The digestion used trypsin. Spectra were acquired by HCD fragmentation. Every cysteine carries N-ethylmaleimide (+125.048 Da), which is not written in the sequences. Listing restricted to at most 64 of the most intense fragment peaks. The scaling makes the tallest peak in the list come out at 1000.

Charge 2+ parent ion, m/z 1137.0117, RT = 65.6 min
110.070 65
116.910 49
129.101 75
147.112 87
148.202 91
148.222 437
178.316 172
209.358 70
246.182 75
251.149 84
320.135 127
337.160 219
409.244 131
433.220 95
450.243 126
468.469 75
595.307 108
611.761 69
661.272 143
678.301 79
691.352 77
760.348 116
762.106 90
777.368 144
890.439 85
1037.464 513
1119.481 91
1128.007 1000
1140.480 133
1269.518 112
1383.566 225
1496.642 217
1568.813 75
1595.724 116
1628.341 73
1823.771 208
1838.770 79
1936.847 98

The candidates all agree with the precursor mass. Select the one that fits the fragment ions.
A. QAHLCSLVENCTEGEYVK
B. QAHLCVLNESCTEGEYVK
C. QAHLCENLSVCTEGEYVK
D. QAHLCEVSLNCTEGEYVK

B

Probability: 0.99
Explained peaks:
- imm H, 110.070
- y1-18, 129.101
- y1, 147.112
- y2, 246.182
- internal HL, 251.149
- b3-17, 320.135
- b3, 337.160
- y3, 409.244
- b4-17, 433.220
- b4, 450.243
- y5, 595.307
- b5-17, 661.272
- b5, 678.301
- b6-17, 760.348
- b6, 777.368
- b7, 890.439
- y16^2+, 1037.464
- parent-18^2+, 1128.007
- y9, 1140.480
- y10, 1269.518
- y11, 1383.566
- y12, 1496.642
- y13, 1595.724
- y14, 1823.771
- y15, 1936.847